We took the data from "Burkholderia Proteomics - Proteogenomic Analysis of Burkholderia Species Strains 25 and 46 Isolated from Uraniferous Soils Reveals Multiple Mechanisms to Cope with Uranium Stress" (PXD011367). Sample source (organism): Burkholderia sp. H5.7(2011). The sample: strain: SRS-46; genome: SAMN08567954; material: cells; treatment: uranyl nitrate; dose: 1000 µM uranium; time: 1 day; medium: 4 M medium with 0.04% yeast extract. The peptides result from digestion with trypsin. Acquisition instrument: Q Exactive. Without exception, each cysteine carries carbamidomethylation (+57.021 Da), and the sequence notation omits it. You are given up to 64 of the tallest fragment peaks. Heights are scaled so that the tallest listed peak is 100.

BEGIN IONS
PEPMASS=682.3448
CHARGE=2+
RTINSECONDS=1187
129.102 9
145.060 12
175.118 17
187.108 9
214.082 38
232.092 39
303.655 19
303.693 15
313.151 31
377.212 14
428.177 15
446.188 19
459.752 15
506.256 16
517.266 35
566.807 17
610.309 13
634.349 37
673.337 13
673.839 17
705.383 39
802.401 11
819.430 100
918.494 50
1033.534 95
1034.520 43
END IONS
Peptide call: SGSVDVNAKETTR
Match confidence: near certain
Alternatives: none found
Molecular formula: C54H94N18O23
Calculated monoisotopic mass: 1362.6739 Da
Explained intensity: 88%
Bond coverage: 10 of 12
Order not fixed by the main ion series: S1-G2
Ion assignments: 819.430 y7, 1033.534 y9, 918.494 y8, 232.092 b3, 705.383 y6, 214.082 b3-H2O, 634.349 y5, 517.266 y9++, 313.151 b4-H2O, 446.188 b5, 673.839 parent-H2O++ 13C, 175.118 y1, 566.807 y10++, 506.256 y4, 428.177 b5-H2O, 459.752 y8++, 377.212 y3, 673.337 parent-H2O++, 610.309 y11++, 145.060 b2, 802.401 y7-NH3, 187.108 internal-SV